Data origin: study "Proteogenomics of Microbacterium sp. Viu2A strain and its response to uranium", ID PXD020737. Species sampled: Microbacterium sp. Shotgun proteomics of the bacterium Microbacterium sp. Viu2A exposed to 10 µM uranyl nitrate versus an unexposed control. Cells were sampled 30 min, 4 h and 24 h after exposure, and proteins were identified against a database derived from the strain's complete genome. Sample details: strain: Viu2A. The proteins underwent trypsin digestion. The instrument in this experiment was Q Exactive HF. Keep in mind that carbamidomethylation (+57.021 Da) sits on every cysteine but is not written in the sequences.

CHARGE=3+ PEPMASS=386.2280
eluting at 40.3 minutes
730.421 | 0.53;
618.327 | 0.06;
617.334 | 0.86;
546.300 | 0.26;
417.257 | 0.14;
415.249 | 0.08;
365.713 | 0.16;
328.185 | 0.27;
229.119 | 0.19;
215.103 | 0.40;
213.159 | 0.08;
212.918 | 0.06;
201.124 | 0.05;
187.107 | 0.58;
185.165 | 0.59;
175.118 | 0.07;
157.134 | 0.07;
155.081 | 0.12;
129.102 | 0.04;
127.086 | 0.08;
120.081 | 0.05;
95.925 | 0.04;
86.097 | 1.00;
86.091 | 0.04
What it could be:
* VLDVLAEKNR | confident, 99%
Molecular formula: C50H89N15O16
Monoisotopic mass: 1155.6612 Da
Bonds covered: 7 of 9
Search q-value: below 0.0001
Protein: 50S ribosomal protein L24 (rplX, A0ACD4B493)
Residues: 30-39
Neutral mass: 1155.662 Da
Residues the ladder does not order: V1-L2, K8-N9
Labelled peaks: imm(L/I) = 86.10; y(1) = 175.12; a(2) = 185.17; int(DV-CO) = 187.11; int(LD-CO) = 201.12; b(2) = 213.16; int(DV) = 215.10; int(LD) = 229.12; b(3) = 328.19; y(6)++ = 365.71; y(7)++ = 415.25; y(3) = 417.26; y(4) = 546.30; y(5) = 617.33; y(6) = 730.42